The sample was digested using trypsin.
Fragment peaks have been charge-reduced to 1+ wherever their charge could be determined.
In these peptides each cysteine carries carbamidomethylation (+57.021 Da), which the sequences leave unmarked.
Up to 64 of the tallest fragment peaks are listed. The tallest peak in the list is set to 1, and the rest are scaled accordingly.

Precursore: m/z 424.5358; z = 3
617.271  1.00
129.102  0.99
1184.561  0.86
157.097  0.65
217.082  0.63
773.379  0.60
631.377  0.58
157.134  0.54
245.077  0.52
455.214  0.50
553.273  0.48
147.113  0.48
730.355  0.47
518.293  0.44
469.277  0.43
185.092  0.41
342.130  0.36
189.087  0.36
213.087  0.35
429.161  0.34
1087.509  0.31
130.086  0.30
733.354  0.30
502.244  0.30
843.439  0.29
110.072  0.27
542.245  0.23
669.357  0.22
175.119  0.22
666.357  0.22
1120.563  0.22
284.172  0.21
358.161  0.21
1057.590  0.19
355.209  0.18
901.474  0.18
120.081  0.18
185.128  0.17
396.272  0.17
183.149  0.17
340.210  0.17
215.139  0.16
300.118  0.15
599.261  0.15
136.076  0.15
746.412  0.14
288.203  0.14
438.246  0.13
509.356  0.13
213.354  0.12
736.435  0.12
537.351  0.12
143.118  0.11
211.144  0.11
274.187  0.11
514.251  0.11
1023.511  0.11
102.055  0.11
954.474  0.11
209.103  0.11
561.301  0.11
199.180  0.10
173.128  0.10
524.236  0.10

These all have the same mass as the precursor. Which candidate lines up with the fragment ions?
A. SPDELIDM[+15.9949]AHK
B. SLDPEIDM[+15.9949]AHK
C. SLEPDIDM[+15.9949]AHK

A, which is SPDELIDM[+15.9949]AHK.

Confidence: 99%
Peaks accounted for:
m/z 102.06: Imm-E
m/z 110.07: Imm-H
m/z 129.10: y1-H2O
m/z 130.09: y1-NH3
m/z 147.11: y1
m/z 157.10: a2
m/z 185.09: b2
m/z 284.17: y2
m/z 300.12: b3
m/z 342.13: internal PDE
m/z 355.21: y3
m/z 358.16: internal DEL
m/z 429.16: b4
m/z 438.25: y4-CH4SO
m/z 455.21: internal PDEL
m/z 502.24: y4
m/z 514.25: a5
m/z 524.24: b5-H2O
m/z 542.25: b5
m/z 553.27: y5-CH4SO
m/z 599.26: y5-H2O
m/z 617.27: y5
m/z 666.36: y6-CH4SO
m/z 730.36: y6
m/z 843.44: y7
m/z 954.47: y8-H2O
m/z 1023.51: y9-CH4SO
m/z 1087.51: y9
m/z 1120.56: y10-CH4SO
m/z 1184.56: y10